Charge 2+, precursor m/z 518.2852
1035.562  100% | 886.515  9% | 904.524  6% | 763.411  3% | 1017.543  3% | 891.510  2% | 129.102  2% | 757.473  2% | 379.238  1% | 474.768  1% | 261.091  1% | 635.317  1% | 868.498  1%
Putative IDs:
1. SGKKRTVEM | almost certain, 99%
Molecular formula: C42H78N14O14S
Theoretical neutral mass: 1034.5543 Da
Mass error: +1.5 ppm
Bonds covered: 6 of 8
From protein: Hexokinase-1 (HK1, P19367)
Labelled peaks: 635.32: y(5), 763.41: y(6), 891.51: y(7), 474.77: y(8)^2, 757.47: b(7), 379.24: b(7)^2, 886.52: b(8), 261.09: y(2)-H2O, 868.50: b(8)-H2O, 1035.56: precursor

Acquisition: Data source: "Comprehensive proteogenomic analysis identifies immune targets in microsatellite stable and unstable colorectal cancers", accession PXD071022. The sample comes from Homo sapiens. The sample: material: primary tumor tissue (colon); clinical group: colorectal signet ring cell carcinoma; extract: HLA class I peptides (W6/32 immunoprecipitation). Protease: none. Instrument of acquisition: Orbitrap Ascend.